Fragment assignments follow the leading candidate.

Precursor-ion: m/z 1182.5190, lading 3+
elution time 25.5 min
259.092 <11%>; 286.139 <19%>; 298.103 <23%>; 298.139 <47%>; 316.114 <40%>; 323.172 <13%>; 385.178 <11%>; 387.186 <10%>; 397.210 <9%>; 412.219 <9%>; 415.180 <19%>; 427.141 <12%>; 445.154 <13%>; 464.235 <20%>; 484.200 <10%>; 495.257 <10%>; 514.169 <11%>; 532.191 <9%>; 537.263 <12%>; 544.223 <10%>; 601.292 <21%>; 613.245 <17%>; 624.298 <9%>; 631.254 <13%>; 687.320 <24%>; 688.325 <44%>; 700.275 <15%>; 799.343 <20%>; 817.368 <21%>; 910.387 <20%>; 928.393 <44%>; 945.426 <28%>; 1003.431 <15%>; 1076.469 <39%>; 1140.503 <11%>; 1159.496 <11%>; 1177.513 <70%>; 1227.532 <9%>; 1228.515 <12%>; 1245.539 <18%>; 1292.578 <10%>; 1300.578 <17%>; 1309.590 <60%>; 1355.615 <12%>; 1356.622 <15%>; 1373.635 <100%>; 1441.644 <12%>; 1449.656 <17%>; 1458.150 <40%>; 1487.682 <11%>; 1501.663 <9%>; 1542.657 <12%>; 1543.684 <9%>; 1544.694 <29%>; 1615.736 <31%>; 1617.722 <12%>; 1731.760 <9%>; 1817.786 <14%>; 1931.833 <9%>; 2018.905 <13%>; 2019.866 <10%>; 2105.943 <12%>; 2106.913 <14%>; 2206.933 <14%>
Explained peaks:
  464.24 y4
  601.29 y5
  688.33 y6
  817.37 y7
  945.43 y8
  1076.47 y9
  1177.51 y10
  1373.64 y12
  687.32 y12++
  1487.68 y13
  1544.69 y14
  1615.74 y15
  1817.79 y17
  1931.83 y18
  2206.93 y21
  1309.59 y26++
  1458.15 y29++
  1501.66 y30++
  286.14 b3
  415.18 b4
  544.22 b5
  631.25 b6
  799.34 b8
  928.39 b9
  1159.50 y10-H2O
  1355.62 y12-H2O
  1300.58 y26-H2O++
  613.25 b6-H2O
  387.19 a4
  259.09 internal EE
  298.10 internal EGE-H2O
  298.14 internal PAE
  316.11 internal EGE
  412.22 internal NPVT
  445.15 internal EGEE
  537.26 internal PAEPAA
  1356.62 y12-H2O isotope
Call: VEGEESPAEPAATATSSNSDAGNPVTMQESHTESK
P(correct): 0.99
Other possibilities: none in contention
Mods: none
Formula: C142H225N41O63S
Calculated mass: 3544.5384 Da
Precursor error: -0.9 ppm
Bonds covered: 20 of 34
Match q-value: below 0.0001
From protein: Protein phosphatase 1B (PPM1B, A0A8C0N3R5)
Taxon: Canis lupus
Order taken from the database: V1-G3, P7-A8, P10-A14, T15-S17, S19-D20, P24-V25, T32-K35

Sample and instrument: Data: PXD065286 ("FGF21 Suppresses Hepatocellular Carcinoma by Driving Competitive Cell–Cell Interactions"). The sample material stems from Canis lupus familiaris. Experimental condition: strain: MDCK; material: cells; genotype: FLAG-tagged ASK1 stable expression with tetracycline-inducible Scrib shRNA; extract: biotin switch, anti-FLAG immunoprecipitation of ASK1, trypsin digest. Enzyme: trypsin. The instrument used was Q Exactive.